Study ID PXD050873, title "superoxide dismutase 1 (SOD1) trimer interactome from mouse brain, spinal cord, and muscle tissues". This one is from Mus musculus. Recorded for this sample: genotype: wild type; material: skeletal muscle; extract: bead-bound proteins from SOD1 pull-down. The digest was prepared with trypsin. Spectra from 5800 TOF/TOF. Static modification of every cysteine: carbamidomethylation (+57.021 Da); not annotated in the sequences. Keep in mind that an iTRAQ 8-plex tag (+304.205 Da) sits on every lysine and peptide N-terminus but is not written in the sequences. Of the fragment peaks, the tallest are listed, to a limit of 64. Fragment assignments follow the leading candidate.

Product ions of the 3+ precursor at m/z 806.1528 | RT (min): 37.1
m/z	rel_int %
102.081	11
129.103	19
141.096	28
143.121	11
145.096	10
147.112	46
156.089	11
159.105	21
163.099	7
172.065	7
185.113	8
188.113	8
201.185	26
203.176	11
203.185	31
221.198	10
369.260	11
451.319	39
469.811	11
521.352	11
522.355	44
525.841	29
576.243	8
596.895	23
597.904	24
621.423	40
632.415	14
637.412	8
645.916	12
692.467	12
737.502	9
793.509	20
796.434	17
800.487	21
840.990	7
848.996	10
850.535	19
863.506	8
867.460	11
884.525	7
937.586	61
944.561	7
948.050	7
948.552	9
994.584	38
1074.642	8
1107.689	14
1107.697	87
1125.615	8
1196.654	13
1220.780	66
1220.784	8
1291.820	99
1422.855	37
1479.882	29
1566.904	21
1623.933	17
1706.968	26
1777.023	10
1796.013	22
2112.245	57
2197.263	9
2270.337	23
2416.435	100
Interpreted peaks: 451.319 is y1, 522.355 is y2, 621.423 is y3, 692.467 is y4, 793.509 is y5, 850.535 is y6, 994.584 is y8, 1125.615 is y9, 1196.654 is y10, 737.502 is b1, 369.260 is b1 2+, 937.586 is b3, 525.841 is b4 2+, 1107.697 is b5, 1220.784 is b6, 1291.820 is b7, 1422.855 is b8, 1479.882 is b9, 1566.904 is b10, 1623.933 is b11, 1796.013 is b13, 948.050 is b14 2+, 796.434 is y14-NH3 2+, 637.412 is b7-H2O 2+, 1706.968 is b12-H2O, 800.487 is parent-NH3 3+, 2416.435 is parent, 948.552 is b14 2+ M+1
Possible identities:
  KAEIGIAMGSGTAVAK (confidence 99%)
Modified residues: only the fixed ones
Calculated mass: 2415.4287 Da
Matched intensity: 58%
Backbone bonds with an ion: 14 of 15
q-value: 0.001
Observed mass: 2415.437 Da